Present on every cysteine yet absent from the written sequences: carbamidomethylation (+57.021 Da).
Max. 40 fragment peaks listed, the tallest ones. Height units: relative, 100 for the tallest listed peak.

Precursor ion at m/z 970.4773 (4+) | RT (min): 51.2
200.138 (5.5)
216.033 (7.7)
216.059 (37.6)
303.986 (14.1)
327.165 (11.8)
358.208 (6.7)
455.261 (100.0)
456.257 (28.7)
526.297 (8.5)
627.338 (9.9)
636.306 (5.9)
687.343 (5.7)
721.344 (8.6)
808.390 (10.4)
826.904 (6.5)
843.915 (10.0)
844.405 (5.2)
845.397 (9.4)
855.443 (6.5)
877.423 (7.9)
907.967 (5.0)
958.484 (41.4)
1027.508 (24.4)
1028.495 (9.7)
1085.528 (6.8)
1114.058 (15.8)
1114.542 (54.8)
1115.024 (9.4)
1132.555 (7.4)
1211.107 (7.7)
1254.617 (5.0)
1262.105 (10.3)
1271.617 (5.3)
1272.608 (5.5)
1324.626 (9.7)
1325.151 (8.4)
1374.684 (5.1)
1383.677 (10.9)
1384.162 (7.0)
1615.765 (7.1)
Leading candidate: KPSSQTSELPSETSGVAKPEEGPPTGSVSGN[+0.9840]DITAPPNK
Match probability: 0.85
Could also be: none
PTMs: deamidation on N31
Molecular formula: C163H264N44O65
Precursor error: +2.5 ppm
Matched intensity: 69%
Backbone bonds with an ion: 16 of 38
Protein: Microtubule-associated protein 4 (MAP4, P36225)
Position in protein: 600-638
Protein's organism: Bos taurus
Neutral mass: 3877.880 Da
What each peak is:
* 200.138 = internal-AK
* 358.208 = y_3
* 455.261 = y_4
* 526.297 = y_5
* 627.338 = y_6
* 636.306 = b_12++
* 721.344 = b_14-H2O++
* 808.390 = b_16++
* 826.904 = y_17++
* 843.915 = b_17++
* 845.397 = b_8
* 855.443 = y_8
* 907.967 = b_18++
* 958.484 = b_9
* 1027.508 = y_10
* 1085.528 = b_21++
* 1114.058 = b_22++
* 1114.542 = y_11
* 1132.555 = y_23++
* 1211.107 = b_24++
* 1271.617 = b_12
* 1324.626 = b_27-H2O++
* 1325.151 = b_27-NH3++
* 1374.684 = b_28-NH3++
* 1615.765 = b_16

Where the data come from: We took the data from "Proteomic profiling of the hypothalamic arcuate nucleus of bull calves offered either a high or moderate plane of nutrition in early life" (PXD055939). Sample origin: Bos taurus. The protease used was trypsin. The instrument in this experiment was Q Exactive HF; ions were fragmented by HCD.